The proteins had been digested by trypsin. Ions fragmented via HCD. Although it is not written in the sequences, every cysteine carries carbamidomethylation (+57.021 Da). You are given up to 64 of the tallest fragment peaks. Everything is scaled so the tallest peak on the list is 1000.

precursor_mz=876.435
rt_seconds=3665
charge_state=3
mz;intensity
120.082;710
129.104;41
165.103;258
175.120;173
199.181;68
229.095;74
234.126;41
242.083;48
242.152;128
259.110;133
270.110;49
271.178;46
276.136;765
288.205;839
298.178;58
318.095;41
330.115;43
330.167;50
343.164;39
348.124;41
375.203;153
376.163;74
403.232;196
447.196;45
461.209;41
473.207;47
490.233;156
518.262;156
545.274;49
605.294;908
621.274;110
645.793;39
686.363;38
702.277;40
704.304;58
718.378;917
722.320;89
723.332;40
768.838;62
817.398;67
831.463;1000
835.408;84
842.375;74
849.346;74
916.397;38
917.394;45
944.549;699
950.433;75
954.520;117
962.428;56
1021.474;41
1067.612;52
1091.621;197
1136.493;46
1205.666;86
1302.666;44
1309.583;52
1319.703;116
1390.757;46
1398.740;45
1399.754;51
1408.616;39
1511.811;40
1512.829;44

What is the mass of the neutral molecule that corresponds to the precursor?
Take the m/z, subtract 1.00728, multiply what remains by 3, and you get 2626.283 Da.

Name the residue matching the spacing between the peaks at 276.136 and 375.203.
The residue matching the gap of 99.067 is valine (V), residue mass 99.068.

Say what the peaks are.
y1 +R 175.120, y2 +L 288.205, y3 +D 403.232, y4 +D 518.262, y5 +S 605.294, y6 +I 718.378, y7 +L 831.463, y8 +L 944.549, y9 +F 1091.621, y10 +N 1205.666, y11 +N 1319.703, b2 +FQ 276.136, b3 +V 375.203, b4 +D 490.233, b5 +M 621.274, b6 +T 722.320, b7 +L 835.408, b8 +D 950.433, b9 +A 1021.474, b10 +D 1136.493, y2-NH3 271.178, y11-NH3 1302.666, b2-NH3 259.110, b4-NH3 473.207, b7-H2O 817.398, int(NN) 229.095, int(SDD) 318.095, int(DMT-H2O) 330.115, int(TLD) 330.167, int(QVD) 343.164, int(DMT) 348.124, int(NNF) 376.163, int(VDMT) 447.196, int(DMTL) 461.209, immonium F 120.082

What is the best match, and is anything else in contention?
FQVDMTLDADTANNFLLISDDLR (firm)

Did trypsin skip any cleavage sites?
None were missed.

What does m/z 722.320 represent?
That peak, m/z 722.320, is b6: the first 6 residues (FQVDMT), charge 1+.